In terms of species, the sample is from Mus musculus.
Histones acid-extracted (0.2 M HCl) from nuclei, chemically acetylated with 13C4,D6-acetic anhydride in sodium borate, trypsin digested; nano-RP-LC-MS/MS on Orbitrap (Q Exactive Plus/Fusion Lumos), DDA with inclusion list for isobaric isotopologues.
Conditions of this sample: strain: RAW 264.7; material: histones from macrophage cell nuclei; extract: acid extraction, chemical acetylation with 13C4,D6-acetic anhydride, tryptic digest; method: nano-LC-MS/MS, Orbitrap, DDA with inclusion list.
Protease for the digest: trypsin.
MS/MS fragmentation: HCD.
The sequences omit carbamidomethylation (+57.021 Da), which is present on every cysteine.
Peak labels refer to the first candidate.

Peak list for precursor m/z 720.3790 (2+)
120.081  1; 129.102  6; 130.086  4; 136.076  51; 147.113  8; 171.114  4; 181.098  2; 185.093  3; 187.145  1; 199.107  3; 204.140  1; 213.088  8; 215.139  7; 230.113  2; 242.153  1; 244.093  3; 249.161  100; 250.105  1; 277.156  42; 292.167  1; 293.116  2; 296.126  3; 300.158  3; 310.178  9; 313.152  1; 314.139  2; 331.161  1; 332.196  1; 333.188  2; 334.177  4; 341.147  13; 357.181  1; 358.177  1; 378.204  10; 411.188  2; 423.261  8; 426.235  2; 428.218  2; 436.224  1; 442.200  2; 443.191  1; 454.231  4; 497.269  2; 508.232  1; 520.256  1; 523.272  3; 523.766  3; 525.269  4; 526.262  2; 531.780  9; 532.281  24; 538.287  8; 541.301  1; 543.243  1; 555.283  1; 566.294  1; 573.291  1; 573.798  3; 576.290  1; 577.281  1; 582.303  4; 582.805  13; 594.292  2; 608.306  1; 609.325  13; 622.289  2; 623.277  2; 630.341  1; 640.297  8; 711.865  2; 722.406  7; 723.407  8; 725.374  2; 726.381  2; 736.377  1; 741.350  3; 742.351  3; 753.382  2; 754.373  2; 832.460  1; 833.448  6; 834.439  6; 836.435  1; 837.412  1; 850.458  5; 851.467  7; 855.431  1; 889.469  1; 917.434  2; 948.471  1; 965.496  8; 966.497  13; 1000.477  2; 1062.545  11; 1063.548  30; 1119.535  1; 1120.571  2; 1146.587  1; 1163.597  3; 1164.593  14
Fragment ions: 147.113 [y1 +K], 310.178 [y2 +Y], 423.261 [y3 +L], 538.287 [y4 +D], 609.325 [y5 +A], 722.406 [y6 +L], 850.458 [y7 +Q], 965.496 [y8 +D], 1062.545 [y9 +P], 531.780 [y9 2+], 1163.597 [y10 +T], 582.303 [y10 2+], 277.156 [b2 +YI], 378.204 [b3 +T], 129.102 [y1-H2O], 130.086 [y1-NH3], 292.167 [y2-H2O], 832.460 [y7-H2O], 833.448 [y7-NH3], 948.471 [y8-NH3], 523.272 [y9-NH3 2+], 573.291 [y10-H2O 2+], 1000.477 [b9-NH3], 249.161 [a2], 711.865 [precursor-NH3 2+], 171.114 [int TP-CO], 181.098 [int TP-H2O], 185.093 [int PD-CO], 187.145 [int IT-CO], 199.107 [int TP], 213.088 [int PD], 215.139 [int IT], 242.153 [int QL], 244.093 [int DQ], 300.158 [int LAD], 341.147 [int PDQ], 357.181 [int DQL], 428.218 [int DQLA], 454.231 [int PDQL], 525.269 [int PDQLA], 640.297 [int PDQLAD], 136.076 [imm. Y]
Candidate sequences:
  YITPDQLADLYK (prob. 99%)
Modifications: none; Chemical formula: C67H102N14O21; Calculated monoisotopic mass: 1438.7344 Da; Precursor mass error: +6.3 ppm; Intensity explained: 65%; Cleavages seen: 10 of 11; Organism: Mus musculus; Observed mass: 1438.743 Da